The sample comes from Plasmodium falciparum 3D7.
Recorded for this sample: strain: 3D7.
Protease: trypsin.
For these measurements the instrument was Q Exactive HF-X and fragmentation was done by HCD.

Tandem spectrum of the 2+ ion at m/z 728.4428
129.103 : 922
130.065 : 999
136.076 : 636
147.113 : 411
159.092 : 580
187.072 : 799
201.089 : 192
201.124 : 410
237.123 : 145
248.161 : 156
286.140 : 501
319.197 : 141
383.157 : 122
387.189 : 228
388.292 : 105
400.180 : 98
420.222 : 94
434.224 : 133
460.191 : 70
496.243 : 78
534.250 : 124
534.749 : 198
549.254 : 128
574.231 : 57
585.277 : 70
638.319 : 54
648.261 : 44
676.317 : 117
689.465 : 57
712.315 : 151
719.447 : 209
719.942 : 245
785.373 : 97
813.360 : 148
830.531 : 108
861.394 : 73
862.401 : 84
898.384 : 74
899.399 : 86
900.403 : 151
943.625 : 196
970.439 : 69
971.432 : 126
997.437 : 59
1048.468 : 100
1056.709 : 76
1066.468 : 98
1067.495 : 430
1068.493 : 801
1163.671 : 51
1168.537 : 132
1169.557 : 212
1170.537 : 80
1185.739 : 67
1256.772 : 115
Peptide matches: {"QAAELLESIILKK": "very high"}
PTMs: none
Calculated mass: 1454.8708 Da
Matched intensity: 24%
Cleavages seen: 7 of 12
Protein match: High molecular weight rhoptry protein 2 (RhopH2, C0H571)
Residues: 953-965
Organism: Plasmodium falciparum
Measured neutral mass: 1454.871 Da
Fragment matches: 129.103 y1-H2O+, 147.113 y1+, 383.157 b4-NH3+, 388.292 y3+, 400.180 b4+, 496.243 b5-NH3+, 719.447 prec-H2O++, 719.942 prec-NH3++, 830.531 y7+, 943.625 y8+, 1056.709 y9+, 1163.671 b11-H2O+, 1185.739 y10+, 1256.772 y11+